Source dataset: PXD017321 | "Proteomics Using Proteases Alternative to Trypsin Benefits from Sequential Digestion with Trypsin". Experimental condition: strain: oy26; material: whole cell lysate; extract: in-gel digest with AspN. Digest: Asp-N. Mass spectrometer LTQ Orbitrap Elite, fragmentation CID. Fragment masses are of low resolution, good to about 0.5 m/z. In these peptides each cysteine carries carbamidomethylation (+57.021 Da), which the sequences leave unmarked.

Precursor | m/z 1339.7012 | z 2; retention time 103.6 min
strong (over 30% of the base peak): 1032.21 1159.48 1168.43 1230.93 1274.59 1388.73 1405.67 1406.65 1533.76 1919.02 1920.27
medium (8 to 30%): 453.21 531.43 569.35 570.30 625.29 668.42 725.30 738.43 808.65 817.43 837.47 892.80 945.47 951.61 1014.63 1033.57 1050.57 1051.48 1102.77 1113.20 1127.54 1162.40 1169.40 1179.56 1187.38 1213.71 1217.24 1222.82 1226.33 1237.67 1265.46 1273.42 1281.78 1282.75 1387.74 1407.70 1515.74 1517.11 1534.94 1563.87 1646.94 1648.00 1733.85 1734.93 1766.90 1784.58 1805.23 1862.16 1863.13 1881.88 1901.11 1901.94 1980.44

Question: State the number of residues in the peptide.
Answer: A total of 25 residues.

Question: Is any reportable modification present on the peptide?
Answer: None.

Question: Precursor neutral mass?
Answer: Mass (neutral) 2677.388 Da, computed as (m/z − 1.00728) × 2.

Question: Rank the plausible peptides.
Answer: DIDGFLVGGASLKPEFHNIVNVHSL (firm)

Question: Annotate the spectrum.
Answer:
569.35	y5
668.42	y6
1179.56	y10
1405.67	y12
1533.76	y13
1733.85	y15
1862.16	y17
1919.02	y18
1168.43	y22²⁺
817.43	b8
945.47	b10
1230.93	b23²⁺
1274.59	b24²⁺
1387.74	y12-H2O
1388.73	y12-NH3
1515.74	y13-H2O
1127.54	b12-H2O
1766.90	b17-NH3
1014.63	b11-H2O or y9-H2O
1032.21	b11 or y9
1646.94	y14 or b16
1406.65	y12+i
1534.94	y13+i
1734.93	y15+i
1863.13	y17+i

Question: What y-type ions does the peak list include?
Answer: y5, y6, y10, y12, y13, y15, y17, y18 and y22.

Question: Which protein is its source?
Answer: Triosephosphate isomerase (tpi1, P07669), residues 225 to 249.

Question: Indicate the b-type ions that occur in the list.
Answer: b8, b10, b23 and b24.